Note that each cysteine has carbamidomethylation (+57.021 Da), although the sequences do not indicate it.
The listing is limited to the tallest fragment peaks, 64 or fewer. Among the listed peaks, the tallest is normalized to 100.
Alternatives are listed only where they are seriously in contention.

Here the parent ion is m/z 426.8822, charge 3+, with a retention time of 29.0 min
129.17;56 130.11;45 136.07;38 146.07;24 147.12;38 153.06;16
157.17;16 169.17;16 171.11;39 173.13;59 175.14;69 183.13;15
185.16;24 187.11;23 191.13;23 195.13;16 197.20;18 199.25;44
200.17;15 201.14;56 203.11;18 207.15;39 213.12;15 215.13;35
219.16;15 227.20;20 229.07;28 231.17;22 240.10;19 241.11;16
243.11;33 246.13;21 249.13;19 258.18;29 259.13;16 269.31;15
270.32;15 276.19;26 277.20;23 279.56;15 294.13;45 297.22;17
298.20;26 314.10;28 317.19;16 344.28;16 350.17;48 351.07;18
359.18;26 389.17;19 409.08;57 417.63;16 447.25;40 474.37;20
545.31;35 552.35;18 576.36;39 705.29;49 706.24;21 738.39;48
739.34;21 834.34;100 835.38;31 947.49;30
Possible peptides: {"MSLIEEEGSKR": "90%"}
Modifications: none
Chemical formula: C52H91N15O20S
Monoisotopic mass: 1277.6286 Da
Mass error: -3.0 ppm
Order taken from the database: M1-S2, G8-K10
Assigned peaks:
175.14 y1
191.13 a2
219.16 b2
417.63 y7²⁺
447.25 y4
474.37 y8²⁺
576.36 y5
705.29 y6
706.24 y6 13C
834.34 y7
835.38 y7 13C
947.49 y8

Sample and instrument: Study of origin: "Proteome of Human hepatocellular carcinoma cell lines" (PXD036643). Origin (species): Homo sapiens. Experimental condition: run type: fraction series; strain: HCCLM3; material: cultured cells; health: hepatocellular carcinoma; medium: DMEM with 10% fetal bovine serum; extract: whole-cell lysate tryptic peptides, high-pH reversed-phase fractionated; fraction: 1. Protease for the digest: trypsin. Run on Q Exactive HF, fragmented with HCD. MS2 resolution: low (0.5 m/z tolerance).